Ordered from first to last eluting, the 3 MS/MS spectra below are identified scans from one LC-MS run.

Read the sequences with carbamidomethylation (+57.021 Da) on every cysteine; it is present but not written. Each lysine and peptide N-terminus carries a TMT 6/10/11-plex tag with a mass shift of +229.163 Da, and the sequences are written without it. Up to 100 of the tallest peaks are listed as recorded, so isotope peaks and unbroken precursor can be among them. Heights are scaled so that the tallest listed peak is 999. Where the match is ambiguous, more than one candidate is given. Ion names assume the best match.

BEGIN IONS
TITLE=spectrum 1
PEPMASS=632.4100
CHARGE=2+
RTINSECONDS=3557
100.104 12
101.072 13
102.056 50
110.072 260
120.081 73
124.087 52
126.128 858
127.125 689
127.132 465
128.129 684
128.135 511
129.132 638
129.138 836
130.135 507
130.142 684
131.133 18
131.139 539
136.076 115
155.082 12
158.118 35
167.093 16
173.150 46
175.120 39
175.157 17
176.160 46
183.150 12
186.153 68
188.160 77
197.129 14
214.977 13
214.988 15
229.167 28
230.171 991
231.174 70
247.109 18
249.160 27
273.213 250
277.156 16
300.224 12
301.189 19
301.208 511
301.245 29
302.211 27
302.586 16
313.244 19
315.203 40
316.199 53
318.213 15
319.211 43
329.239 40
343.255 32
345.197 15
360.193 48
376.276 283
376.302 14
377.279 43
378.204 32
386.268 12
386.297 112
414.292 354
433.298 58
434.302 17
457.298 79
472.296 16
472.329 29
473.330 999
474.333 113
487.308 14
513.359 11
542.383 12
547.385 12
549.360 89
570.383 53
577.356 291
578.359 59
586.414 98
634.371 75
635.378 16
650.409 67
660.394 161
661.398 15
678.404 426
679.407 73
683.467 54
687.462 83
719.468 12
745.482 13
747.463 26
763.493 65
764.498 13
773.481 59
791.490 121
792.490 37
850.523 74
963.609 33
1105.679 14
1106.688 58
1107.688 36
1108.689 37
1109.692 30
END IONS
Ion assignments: 376.276 (y1 +K), 473.330 (y2 +P), 586.414 (y3 +L), 687.462 (y4 +T), 850.523 (y5 +Y), 963.609 (y6 +L), 301.208 (b1 +A), 414.292 (b2 +L), 577.356 (b3 +Y), 678.404 (b4 +T), 791.490 (b5 +L), 660.394 (b4-H2O), 773.481 (b5-H2O), 273.213 (a1), 386.297 (a2), 549.360 (a3), 650.409 (a4), 763.493 (a5), 249.160 (int LY-CO), 277.156 (int LY), 360.193 (int LYT-H2O), 378.204 (int LYT), 136.076 (imm. Y), 230.171 (tag ion), 126.128 (reporter), 127.125 (reporter), 127.132 (reporter), 128.129 (reporter), 128.135 (reporter), 129.132 (reporter), 129.138 (reporter), 130.135 (reporter), 130.142 (reporter), 131.133 (reporter), 131.139 (reporter), 231.174 (tag ion+i), 302.211 (b1+i), 377.279 (y1+i), 474.333 (y2+i), 578.359 (b3+i), 661.398 (b4-H2O+i), 679.407 (b4+i), 764.498 (a5+i), 792.490 (b5+i)
Suggested sequence: ALYTLPK
Assignment confidence: near certain

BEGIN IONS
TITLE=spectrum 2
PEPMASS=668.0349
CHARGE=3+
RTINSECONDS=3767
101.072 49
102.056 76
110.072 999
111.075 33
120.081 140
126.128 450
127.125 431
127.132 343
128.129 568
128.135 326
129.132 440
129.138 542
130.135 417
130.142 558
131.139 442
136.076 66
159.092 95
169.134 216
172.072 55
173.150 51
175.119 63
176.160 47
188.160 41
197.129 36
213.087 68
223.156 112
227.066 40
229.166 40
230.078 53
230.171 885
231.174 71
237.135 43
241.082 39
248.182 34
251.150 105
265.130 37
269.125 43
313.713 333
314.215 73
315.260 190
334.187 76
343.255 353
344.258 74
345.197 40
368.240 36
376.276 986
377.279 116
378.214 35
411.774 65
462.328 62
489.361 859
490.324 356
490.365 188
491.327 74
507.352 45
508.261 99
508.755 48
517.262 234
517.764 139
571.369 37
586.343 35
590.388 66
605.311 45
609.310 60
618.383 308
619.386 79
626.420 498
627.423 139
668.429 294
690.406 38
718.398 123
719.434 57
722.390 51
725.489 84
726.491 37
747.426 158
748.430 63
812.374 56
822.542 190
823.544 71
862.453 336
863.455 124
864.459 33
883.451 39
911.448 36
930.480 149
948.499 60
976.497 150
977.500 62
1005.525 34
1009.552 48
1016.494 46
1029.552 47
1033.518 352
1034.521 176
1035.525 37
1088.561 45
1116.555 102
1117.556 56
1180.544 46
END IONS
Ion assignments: 376.276 (y1 +K), 489.361 (y2 +L), 626.420 (y3 +H), 313.713 (y3^2), 725.489 (y4 +V), 822.542 (y5 +P), 411.774 (y5^2), 343.255 (b1 +L), 490.324 (b2 +F), 618.383 (b3 +Q), 747.426 (b4 +E), 862.453 (b5 +D), 976.497 (b6 +N), 1033.518 (b7 +G), 1180.544 (b8 +M(+15.99)), 1016.494 (b7-NH3), 1116.555 (b8-CH4SO), 315.260 (a1), 462.328 (a2), 590.388 (a3), 719.434 (a4), 948.499 (a6), 1005.525 (a7), 169.134 (int PV-CO), 172.072 (int NG), 197.129 (int PV), 223.156 (int HL-CO), 230.078 (int DN), 237.135 (int VH), 251.150 (int HL), 334.187 (int PVH), 101.072 (imm. Q), 102.056 (imm. E), 110.072 (imm. H), 120.081 (imm. F), 230.171 (tag ion), 126.128 (reporter), 127.125 (reporter), 127.132 (reporter), 128.129 (reporter), 128.135 (reporter), 129.132 (reporter), 129.138 (reporter), 130.135 (reporter), 130.142 (reporter), 131.139 (reporter), 111.075 (imm. H+i), 231.174 (tag ion+i), 314.215 (y3^2+i), 344.258 (b1+i), 377.279 (y1+i), 490.365 (y2+i), 491.327 (b2+i), 619.386 (b3+i), 627.423 (y3+i), 726.491 (y4+i), 748.430 (b4+i), 823.544 (y5+i), 863.455 (b5+i), 864.459 (b5+2i), 977.500 (b6+i), 1034.521 (b7+i), 1035.525 (b7+2i), 1117.556 (b8-CH4SO+i)
Suggested sequence: LFQEDNGM(+15.99)PVHLK
Assignment confidence: near certain

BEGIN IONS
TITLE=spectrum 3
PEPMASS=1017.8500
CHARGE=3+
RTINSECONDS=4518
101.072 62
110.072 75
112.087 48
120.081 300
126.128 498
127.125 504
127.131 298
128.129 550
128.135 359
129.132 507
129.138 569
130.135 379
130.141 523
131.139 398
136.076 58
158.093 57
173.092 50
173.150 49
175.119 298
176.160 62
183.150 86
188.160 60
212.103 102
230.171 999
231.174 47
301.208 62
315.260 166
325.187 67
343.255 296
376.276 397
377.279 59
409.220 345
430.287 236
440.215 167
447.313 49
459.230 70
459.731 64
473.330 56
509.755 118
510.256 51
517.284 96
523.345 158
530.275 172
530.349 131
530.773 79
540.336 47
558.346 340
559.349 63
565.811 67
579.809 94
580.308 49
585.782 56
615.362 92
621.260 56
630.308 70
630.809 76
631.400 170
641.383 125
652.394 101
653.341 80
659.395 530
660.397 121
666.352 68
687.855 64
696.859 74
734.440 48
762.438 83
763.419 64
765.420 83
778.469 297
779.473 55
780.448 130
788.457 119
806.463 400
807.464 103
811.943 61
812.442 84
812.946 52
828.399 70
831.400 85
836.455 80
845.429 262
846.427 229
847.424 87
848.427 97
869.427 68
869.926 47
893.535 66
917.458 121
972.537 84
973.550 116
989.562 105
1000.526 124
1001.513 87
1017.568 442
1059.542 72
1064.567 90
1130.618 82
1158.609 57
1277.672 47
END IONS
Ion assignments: 376.276 (y1 +K), 523.345 (y2 +F), 652.394 (y3 +E), 780.448 (y4 +Q), 893.535 (y5 +I), 1059.542 (b9), 530.275 (b9^2), 1158.609 (b10 +V), 579.809 (b10^2), 653.341 (b11^2 +F), 696.859 (b12^2 +S), 762.438 (y4-H2O), 763.419 (y4-NH3), 687.855 (b12-H2O^2), 1130.618 (a10), 101.072 (imm. Q), 112.087 (imm. R-NH3), 120.081 (imm. F), 230.171 (tag ion), 126.128 (reporter), 127.125 (reporter), 127.131 (reporter), 128.129 (reporter), 128.135 (reporter), 129.132 (reporter), 129.138 (reporter), 130.135 (reporter), 130.141 (reporter), 131.139 (reporter), 231.174 (tag ion+i), 377.279 (y1+i), 530.773 (b9^2+i), 580.308 (b10^2+i)
Suggested sequence: RAGAEGSSNVFSM(+15.99)FDQTQIQEFK
Assignment confidence: very likely

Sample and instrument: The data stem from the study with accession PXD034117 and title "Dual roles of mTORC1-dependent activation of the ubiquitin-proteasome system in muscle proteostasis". Sample origin: Mus musculus. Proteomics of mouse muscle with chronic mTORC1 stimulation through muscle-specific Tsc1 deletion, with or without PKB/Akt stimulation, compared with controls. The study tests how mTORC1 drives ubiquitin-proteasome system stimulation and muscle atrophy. Sample details: material: skeletal muscle. Proteolysis was carried out with trypsin. Analysis was carried out on Q Exactive HF.